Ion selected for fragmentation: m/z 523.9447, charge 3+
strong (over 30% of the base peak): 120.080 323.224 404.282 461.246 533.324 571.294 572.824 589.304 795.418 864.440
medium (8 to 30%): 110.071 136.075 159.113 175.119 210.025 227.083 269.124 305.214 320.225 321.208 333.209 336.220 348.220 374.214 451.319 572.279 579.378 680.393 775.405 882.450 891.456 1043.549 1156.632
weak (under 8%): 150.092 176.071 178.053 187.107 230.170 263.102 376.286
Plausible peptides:
1. [TMTpro]-VEFDSVQSAQR [99%]
Modified residues: a TMTpro tag on the N-terminus
Precursor mass error: +0.2 ppm
Share of listed intensity explained: 67%
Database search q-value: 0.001
Protein: Heterogeneous nuclear ribonucleoprotein L (Hnrnpl, F1LQ48)
Protein positions: 233-243
Organism: Rattus norvegicus
Cleavage: one end was not made by the enzyme
Order not shown by the fragments: A9-Q10
Labelled peaks: 120.080 immonium F, 159.113 int SV-CO, 175.119 y1, 187.107 int SV, 263.102 int FD, 305.214 tag ion, 374.214 y3, 376.286 a1, 404.282 b1, 461.246 y4, 533.324 b2, 571.294 y5-H2O, 572.279 y5-NH3, 589.304 y5, 680.393 b3, 775.405 y7, 795.418 b4, 864.440 b5-H2O, 882.450 b5

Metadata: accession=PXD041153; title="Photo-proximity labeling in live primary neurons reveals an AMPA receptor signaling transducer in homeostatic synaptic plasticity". The analysed material came from Rattus norvegicus. The sample: material: primary neurons. The proteins underwent trypsin digestion. Acquisition was done on Orbitrap Exploris 480. The software merged each recognised isotope cluster into one peak at charge 1.